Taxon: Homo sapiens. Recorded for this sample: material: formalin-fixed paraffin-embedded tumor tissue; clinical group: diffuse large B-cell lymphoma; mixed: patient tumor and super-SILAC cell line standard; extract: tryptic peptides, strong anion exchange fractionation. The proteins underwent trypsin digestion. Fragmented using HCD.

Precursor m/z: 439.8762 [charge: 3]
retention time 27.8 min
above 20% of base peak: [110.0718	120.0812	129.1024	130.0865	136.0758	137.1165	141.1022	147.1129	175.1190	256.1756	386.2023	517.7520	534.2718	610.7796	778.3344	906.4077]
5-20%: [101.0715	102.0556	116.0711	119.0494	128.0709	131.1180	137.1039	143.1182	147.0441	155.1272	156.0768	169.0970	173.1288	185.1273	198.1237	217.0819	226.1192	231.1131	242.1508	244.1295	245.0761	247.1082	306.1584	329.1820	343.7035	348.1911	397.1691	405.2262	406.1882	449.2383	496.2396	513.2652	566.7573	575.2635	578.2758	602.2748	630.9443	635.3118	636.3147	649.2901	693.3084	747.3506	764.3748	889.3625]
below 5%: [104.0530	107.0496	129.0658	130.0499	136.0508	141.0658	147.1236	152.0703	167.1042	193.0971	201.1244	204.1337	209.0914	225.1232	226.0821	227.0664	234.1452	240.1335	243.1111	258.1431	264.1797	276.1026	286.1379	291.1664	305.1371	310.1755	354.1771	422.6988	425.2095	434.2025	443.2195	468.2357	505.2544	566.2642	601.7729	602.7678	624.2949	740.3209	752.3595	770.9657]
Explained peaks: 175.1190: y1 +R, 306.1584: y2 +M, 405.2262: y3 +V, 534.2718: y4 +E, 649.2901: y5 +D, 778.3344: y6 +E, 906.4077: y7 +Q, 517.7520: y8++ +K, 575.2635: y9++ +N(+0.98), 610.7796: y10++ +A, 169.0970: b2 +PA, 889.3625: y7-NH3, 566.2642: y9-H2O++, 566.7573: y9-NH3++, 601.7729: y10-H2O++, 602.2748: y10-NH3++, 141.1022: a2, 434.2025: parent-NH3+++, 386.2023: internal KQE, 101.0715: imm Q, 102.0556: imm E, 104.0530: imm M
Ranking:
#1 PAN(+0.98)KQEDEVMR | almost certain, 98%
Mods: deamidation on N3
Chemical formula: C53H88N16O21S
Theoretical neutral mass: 1316.6031 Da
Cleavages seen: 10 of 10
Species: Homo sapiens
Neutral mass: 1316.607 Da